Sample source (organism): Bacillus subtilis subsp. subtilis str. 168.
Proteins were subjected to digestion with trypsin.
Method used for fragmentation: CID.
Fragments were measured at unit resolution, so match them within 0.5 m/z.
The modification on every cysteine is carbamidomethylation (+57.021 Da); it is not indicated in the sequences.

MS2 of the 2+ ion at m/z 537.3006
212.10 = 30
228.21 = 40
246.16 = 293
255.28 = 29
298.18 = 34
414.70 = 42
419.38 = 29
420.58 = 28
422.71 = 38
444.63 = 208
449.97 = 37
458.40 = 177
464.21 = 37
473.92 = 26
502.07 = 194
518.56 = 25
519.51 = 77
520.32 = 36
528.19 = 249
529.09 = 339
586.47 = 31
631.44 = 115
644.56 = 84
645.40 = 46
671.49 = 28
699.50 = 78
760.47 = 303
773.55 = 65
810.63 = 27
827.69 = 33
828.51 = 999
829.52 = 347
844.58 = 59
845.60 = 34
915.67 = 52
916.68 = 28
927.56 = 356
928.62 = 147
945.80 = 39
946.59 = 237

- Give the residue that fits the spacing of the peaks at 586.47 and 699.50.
  A gap of 113.03 fits leucine or isoleucine (L/I), residue mass 113.08.

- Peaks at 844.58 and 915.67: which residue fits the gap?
  It works out to 71.09, which fits alanine (A) (residue mass 71.04).

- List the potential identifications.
  ASAAERLEVK 0.99

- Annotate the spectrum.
  b8 = 828.51; b9 = 927.56; b8 isotope = 829.52; y2 = 246.16; p-H2O++ = 528.19; y9++ = 502.07; y8++ = 458.40; b9 isotope = 928.62; y5 = 644.56; b7 = 699.50; y6 = 773.55; y7 = 844.58; y8 = 915.67; y5 isotope = 645.40; y2-H2O = 228.21; y7 isotope = 845.60; b6 = 586.47; b3-H2O = 212.10; y8 isotope = 916.68; a7 = 671.49; b8-H2O = 810.63